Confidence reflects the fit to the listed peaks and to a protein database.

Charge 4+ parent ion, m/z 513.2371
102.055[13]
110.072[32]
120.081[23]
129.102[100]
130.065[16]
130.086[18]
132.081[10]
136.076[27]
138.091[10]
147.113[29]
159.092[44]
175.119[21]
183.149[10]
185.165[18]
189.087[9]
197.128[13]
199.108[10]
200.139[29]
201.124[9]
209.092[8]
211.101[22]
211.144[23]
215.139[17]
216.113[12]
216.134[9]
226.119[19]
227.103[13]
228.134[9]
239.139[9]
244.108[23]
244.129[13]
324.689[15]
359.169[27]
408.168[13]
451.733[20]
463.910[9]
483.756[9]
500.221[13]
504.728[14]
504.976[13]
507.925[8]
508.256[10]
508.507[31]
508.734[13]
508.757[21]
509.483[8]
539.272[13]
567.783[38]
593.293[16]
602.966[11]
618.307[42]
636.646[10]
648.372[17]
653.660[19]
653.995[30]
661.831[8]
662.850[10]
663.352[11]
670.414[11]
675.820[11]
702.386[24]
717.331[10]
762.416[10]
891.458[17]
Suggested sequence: DKNGGNNDTGWENPEFKK
P(correct): 99%
Modified residues: none
Precursor mass error: +0.2 ppm
Explained intensity: 41%
Cleavages seen: 9 of 17
Source protein: Oligopeptide-binding protein OppA (oppA, P24141)
Position in protein: 462-479
Taxon: Bacillus subtilis
Observed mass: 2048.919 Da
Order not shown by the fragments: D1-K2, N3-N7, P14-K17
Labelled peaks: 102.055 is immonium E, 120.081 is immonium F, 129.102 is y1-H2O, 130.086 is y1-NH3, 147.113 is y1, 159.092 is immonium W, 216.134 is a2, 226.119 is b2-H2O, 227.103 is b2-NH3, 244.129 is b2, 324.689 is y5^2, 408.168 is b8^2, 508.734 is p-H2O^4, 539.272 is y8^2, 567.783 is y9^2, 618.307 is y10^2, 648.372 is y5, 675.820 is y11^2, 762.416 is y6, 891.458 is y7

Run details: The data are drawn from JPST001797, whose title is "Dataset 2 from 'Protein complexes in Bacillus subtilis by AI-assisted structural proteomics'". The sample was sourced from Bacillus subtilis subsp. subtilis str. 168. Sample conditions: strain: 168; material: cell debris (insoluble fraction); treatment: in-cell crosslinking with DSSO; fraction: SCX 13. Protease for the digest: trypsin. Instrument | Q Exactive HF.